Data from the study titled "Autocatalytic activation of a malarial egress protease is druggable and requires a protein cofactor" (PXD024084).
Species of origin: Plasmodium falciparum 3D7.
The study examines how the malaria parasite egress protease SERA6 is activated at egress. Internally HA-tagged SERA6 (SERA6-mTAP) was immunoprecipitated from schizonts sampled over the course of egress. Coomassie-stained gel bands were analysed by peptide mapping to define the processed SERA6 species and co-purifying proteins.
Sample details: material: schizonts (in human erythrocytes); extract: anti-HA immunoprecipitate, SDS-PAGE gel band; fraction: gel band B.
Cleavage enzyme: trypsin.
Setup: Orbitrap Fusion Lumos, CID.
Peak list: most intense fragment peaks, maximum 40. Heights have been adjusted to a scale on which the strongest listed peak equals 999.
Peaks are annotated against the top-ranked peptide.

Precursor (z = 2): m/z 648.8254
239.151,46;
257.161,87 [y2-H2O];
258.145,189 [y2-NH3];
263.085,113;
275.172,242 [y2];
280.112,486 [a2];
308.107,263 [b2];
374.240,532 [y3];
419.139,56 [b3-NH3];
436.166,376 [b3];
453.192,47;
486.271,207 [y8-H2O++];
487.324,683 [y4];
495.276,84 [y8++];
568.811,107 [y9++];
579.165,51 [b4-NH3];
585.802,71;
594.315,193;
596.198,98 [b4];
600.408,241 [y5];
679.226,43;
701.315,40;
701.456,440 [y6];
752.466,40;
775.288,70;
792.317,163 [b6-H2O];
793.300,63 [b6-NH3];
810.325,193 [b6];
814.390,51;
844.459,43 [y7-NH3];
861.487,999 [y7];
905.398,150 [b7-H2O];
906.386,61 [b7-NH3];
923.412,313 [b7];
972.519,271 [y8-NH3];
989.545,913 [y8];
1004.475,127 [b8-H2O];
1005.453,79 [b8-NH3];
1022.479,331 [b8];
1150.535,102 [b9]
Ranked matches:
- C[Carbamidomethyl]FQC[Carbamidomethyl]TLLVQK	near certain, 99%
Modifications: carbamidomethylation on C1 and carbamidomethylation on C4; Molecular formula: C56H93N15O16S2; Explained intensity: 92%; Protein match: Serine-repeat antigen protein 6 (SERA6, Q9TY96); Residues: 334-343; Measured neutral mass: 1295.636 Da; Order not fixed by the main ion series: none